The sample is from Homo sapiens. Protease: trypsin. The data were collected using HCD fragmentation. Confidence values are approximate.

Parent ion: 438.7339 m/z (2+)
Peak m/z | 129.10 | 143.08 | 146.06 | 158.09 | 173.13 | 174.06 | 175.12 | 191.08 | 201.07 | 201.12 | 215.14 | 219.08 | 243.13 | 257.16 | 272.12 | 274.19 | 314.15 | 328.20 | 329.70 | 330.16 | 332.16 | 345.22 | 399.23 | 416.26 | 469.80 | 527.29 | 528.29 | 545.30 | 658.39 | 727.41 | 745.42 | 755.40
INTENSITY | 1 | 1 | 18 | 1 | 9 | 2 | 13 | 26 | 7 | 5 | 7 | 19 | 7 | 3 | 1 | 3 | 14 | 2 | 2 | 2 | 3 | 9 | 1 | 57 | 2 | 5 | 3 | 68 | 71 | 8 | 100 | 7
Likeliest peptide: MSLEAAVR [99%]
Modified residues: none | Molecular formula: C36H65N11O12S | Calculated monoisotopic mass: 875.4535 Da | Backbone bonds with an ion: 7 of 7 | Protein's organism: Homo sapiens | Neutral mass: 875.453 Da | Order taken from the database: none
Fragment ions:
143.08,internal AA
158.09,y1-NH3
173.13,internal SL-CO
175.12,y1
191.08,a2
201.07,b2-H2O
201.12,internal SL
215.14,internal LE-CO
219.08,b2
243.13,internal LE
257.16,y2-NH3
272.12,internal EAA
274.19,y2
314.15,b3-H2O
328.20,y3-NH3
329.70,y6²⁺
330.16,internal SLE
332.16,b3
345.22,y3
399.23,y4-NH3
416.26,y4
527.29,y5-H2O
545.30,y5
658.39,y6
727.41,y7-H2O
745.42,y7